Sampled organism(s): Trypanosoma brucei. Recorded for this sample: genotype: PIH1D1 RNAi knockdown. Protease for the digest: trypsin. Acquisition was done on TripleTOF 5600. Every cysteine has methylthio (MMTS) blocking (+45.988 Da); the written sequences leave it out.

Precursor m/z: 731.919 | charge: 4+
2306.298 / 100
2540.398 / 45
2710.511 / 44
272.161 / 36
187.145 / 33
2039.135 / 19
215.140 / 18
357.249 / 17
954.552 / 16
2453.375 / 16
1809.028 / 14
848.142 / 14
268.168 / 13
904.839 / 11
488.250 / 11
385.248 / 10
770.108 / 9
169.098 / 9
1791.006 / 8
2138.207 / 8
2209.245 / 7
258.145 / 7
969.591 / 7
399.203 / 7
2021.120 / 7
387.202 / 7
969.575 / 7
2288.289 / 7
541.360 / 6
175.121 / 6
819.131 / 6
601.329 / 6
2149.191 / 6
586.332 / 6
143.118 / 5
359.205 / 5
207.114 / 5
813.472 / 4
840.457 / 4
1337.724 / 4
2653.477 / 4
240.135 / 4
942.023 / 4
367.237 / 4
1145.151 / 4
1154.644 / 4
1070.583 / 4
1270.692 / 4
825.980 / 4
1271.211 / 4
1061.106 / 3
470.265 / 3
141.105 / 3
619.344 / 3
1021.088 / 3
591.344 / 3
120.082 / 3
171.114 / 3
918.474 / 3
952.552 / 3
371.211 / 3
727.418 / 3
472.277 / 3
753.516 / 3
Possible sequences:
1. TLGISFPAVMVSALLSRPDSELVPIRR | 0.99
Chemical formula: C131H222N36O37S
Monoisotopic mass: 2923.6317 Da
Bond coverage: 16 of 26
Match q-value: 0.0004
Neutral mass: 2923.647 Da
Stretches of unproven order: T1-L2, S12-A13, L14-R17, P18-D19, S20-E21, L22-V23, P24-R26
Matched peaks:
* 120.082 = immonium F
* 141.105 = internal PA-CO
* 143.118 = internal LG-CO
* 169.098 = internal PA
* 171.114 = internal LG
* 175.121 = y1
* 187.145 = a2
* 215.140 = b2
* 240.135 = internal GIS-H2O
* 258.145 = internal GIS
* 268.168 = internal PAV
* 272.161 = b3
* 357.249 = a4
* 367.237 = b4-H2O
* 385.248 = b4
* 399.203 = internal PAVM
* 472.277 = b5
* 541.360 = y4
* 591.344 = y10^2
* 601.329 = b6-H2O
* 619.344 = b6
* 727.418 = prec-H2O^4
* 753.516 = y6
* 825.980 = y14^2
* 952.552 = y8-NH3
* 954.552 = y17^2
* 969.591 = y8
* 1061.106 = y19-NH3^2
* 1145.151 = y21-NH3^2
* 1270.692 = y23^2
* 1271.211 = y23^2 iso1
* 1791.006 = y16-H2O
* 1809.028 = y16
* 2021.120 = y18-H2O
* 2039.135 = y18
* 2138.207 = y19
* 2209.245 = y20
* 2288.289 = y21-H2O
* 2306.298 = y21
* 2453.375 = y22
* 2540.398 = y23
* 2653.477 = y24
* 2710.511 = y25